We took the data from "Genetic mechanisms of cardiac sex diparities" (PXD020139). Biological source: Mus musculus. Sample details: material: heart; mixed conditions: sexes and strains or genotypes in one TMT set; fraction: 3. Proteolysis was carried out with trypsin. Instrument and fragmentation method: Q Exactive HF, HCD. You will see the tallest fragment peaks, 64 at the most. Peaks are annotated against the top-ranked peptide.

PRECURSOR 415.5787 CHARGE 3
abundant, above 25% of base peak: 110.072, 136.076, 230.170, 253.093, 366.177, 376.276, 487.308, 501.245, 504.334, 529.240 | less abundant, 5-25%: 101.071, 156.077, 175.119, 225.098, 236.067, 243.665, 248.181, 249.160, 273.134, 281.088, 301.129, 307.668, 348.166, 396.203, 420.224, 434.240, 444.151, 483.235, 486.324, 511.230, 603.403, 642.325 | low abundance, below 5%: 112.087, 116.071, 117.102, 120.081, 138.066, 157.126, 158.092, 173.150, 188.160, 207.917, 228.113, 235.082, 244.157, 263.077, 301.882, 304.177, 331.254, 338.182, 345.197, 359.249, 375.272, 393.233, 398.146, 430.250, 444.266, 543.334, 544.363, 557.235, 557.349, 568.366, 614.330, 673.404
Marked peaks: 366.177 b_3, 376.276 y_1, 487.308 y_2-NH3, 504.334 y_2, 110.072 imm. H, 230.170 tag ion, 529.240 b_4, 501.245 a_4, 253.093 internal DH, 136.076 imm. Y, 348.166 b_3-H2O, 301.129 internal HY, 273.134 internal HY-CO, 101.071 imm. Q, 642.325 b_5, 603.403 y_3, 225.098 internal DH-CO, 511.230 b_4-H2O, 486.324 y_2-H2O, 244.157 y_2-NH3(2+), 614.330 a_5, 359.249 y_1-NH3, 338.182 a_3
Proposed peptides: {"IDHYIVQK(+229.16)": "99%"}
Modifications: a TMT 6/10/11-plex tag on K8
Chemical formula: C55[13C]4H94N13[15N]O15
Theoretical neutral mass: 1243.7128 Da
Backbone bonds with an ion: 5 of 7
Taxon: Mus musculus
Stretches of unproven order: I1-H3